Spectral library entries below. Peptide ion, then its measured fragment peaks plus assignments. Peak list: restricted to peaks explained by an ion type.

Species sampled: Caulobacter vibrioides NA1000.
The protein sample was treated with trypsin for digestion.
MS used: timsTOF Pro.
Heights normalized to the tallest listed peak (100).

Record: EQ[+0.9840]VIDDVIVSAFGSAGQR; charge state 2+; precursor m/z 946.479
259.088 4 b2+
358.165 29 b3+
443.211 10 int. VIDD
453.237 6 b4-H2O+
471.248 8 b4+
518.264 5 y5+
575.285 24 y6+
645.319 4 y13-NH3++
683.295 36 b6-H2O+
701.297 21 b6+
722.359 36 y7+
782.354 10 b7-H2O+
793.397 35 y8+
800.368 32 b7+
872.959 5 y17-H2O++
880.425 100 y9+
979.494 58 y10+
1012.537 7 b9+
1092.578 16 y11+
1152.571 4 b11-H2O+
1191.665 6 y12+
ID confidence: 85%

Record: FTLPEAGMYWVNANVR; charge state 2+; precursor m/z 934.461
231.116 6 b2-H2O+
249.119 4 b2+
298.137 7 int. PEA
344.195 14 b3-H2O+
459.268 7 b4+
486.198 8 int. PEAGM
573.308 18 y5+
588.303 7 b5+
659.338 7 b6+
672.376 17 y6+
745.350 3 y13-NH3++
841.438 2 y7-NH3+
858.456 21 y7+
1021.521 14 y8+
1152.562 4 y9+
1209.587 8 y10+
1280.615 7 y11+
1488.715 4 y13-H2O+
1506.718 100 y13+
1619.805 19 y14+
1867.910 38 precursor+
ID confidence: 99%

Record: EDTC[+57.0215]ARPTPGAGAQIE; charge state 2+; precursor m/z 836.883
257.123 6 int. GAQ
261.144 11 y2+
371.193 4 y3-H2O+
389.207 12 y3+
482.235 20 int. PGAGAQ
499.248 4 y5-H2O+
517.261 8 y5+
633.786 11 b13-H2O++
697.801 9 b14-H2O++
714.846 3 y14++
724.357 5 y8-H2O+
733.293 25 b6+
742.373 57 y8+
754.346 5 b15-H2O++
913.383 18 b8-H2O+
931.397 38 b8+
940.475 11 y10+
1156.505 15 b11+
1213.533 5 b12+
1214.536 7 b12+ 13C
1266.559 20 b13-H2O+
1284.575 30 b13+
1384.624 11 a14+
1412.624 94 b14+
1525.711 70 b15+
1672.760 100 precursor+
ID confidence: 99%

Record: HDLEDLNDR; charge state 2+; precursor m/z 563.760
253.092 11 b2+
273.119 2 y2-NH3+
348.165 4 b3-H2O+
366.177 6 b3+
387.163 1 y3-NH3+
467.226 1 a4+
495.218 4 b4+
500.242 2 y4-NH3+
517.273 15 y4+
592.238 1 b5-H2O+
610.242 6 b5+
615.276 1 y5-NH3+
632.298 6 y5+
723.332 1 b6+
743.333 1 y6-H2O+
761.340 12 y6+
874.426 28 y7+
952.401 2 b8+
971.439 1 y8-H2O+
989.450 25 y8+
1126.511 100 precursor+
ID confidence: 99%

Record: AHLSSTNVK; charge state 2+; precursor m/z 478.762
209.104 16 b2+
246.185 3 y2+
322.187 38 b3+
360.222 6 y3+
390.164 7 int. SSTN
409.213 7 b4+
461.271 7 y4+
548.302 18 y5+
579.292 10 b6-H2O+
597.300 11 b6+
635.336 72 y6+
683.344 5 a7+
693.328 19 b7-H2O+
711.338 26 b7+
730.410 7 y7-H2O+
748.418 100 y7+
810.412 8 b8+
885.479 62 y8+
ID confidence: 99%